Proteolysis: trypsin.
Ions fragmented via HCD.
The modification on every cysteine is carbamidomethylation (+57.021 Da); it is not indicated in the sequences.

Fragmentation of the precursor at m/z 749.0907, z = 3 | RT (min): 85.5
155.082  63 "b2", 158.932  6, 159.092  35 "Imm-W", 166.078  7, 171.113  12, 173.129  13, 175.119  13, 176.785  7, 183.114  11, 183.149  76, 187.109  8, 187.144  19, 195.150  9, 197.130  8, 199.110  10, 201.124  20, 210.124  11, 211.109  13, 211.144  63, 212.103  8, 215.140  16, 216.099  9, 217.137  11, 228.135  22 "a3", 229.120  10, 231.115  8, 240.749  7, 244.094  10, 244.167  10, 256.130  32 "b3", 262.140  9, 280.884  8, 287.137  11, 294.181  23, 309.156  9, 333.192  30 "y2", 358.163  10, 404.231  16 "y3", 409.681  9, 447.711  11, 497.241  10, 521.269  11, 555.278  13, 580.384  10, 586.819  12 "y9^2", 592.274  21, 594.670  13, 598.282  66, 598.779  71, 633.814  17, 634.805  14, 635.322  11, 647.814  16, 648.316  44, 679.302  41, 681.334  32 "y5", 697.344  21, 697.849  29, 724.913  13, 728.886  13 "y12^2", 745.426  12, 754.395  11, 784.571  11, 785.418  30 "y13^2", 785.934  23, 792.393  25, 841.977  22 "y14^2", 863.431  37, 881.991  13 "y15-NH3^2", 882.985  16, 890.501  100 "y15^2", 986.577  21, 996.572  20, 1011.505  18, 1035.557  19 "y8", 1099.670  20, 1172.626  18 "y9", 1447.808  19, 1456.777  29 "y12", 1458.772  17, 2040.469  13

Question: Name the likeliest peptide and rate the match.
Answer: GPTPLPLIGNLHQLIYNAWK
Estimated probability: 0.99

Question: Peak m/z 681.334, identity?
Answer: m/z 681.334 is identified as y5, representing the last 5 residues (YNAWK), charge 1+.

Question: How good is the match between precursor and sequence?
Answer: The calculated m/z is 749.0879, so the error is +3.7 ppm.

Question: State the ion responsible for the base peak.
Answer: You are looking at y15^2 at m/z 890.501, which corresponds to the last 15 residues (PLIGNLHQLIYNAWK), charge 2+.

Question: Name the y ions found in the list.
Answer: y2, y3, y5, y8, y9, y12, y13, y14 and y15.